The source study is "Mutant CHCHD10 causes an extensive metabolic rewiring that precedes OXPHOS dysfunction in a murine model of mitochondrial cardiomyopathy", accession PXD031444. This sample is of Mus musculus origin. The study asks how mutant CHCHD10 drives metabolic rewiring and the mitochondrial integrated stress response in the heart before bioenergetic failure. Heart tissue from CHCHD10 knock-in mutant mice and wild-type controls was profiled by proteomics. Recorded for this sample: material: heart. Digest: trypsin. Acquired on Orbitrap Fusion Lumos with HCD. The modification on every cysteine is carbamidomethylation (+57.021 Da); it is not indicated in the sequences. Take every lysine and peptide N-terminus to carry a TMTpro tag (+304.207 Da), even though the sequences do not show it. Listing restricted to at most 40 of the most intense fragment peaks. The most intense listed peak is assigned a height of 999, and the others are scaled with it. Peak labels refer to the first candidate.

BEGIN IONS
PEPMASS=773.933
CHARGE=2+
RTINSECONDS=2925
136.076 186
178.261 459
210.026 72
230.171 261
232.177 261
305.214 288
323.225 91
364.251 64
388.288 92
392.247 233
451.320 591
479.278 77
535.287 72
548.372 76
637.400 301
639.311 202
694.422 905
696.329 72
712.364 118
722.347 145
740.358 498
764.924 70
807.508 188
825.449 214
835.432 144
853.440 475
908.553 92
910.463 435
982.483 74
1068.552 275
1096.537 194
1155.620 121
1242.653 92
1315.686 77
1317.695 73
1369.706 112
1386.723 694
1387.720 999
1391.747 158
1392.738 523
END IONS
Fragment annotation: {"intact tag": 305.214, "a1": 364.251, "b1": 392.247, "y1": 451.320, "b2": 479.278, "y2": 637.400, "b3": 639.311, "y3": 694.422, "a4": 712.364, "b4-18": 722.347, "b4": 740.358, "prec-18^2": 764.924, "y4": 807.508, "a5": 825.449, "b5-18": 835.432, "b5": 853.440, "y5": 908.553, "b6": 910.463, "a7": 1068.552, "b7": 1096.537, "y7": 1155.620}
Match: SSCTIGWK
Conf.: 99%
PTMs: only the fixed ones | Chemical formula: C56[13C]14H113N13[15N]4O19S | Explained intensity: 56% | Bond coverage: 7 of 7 | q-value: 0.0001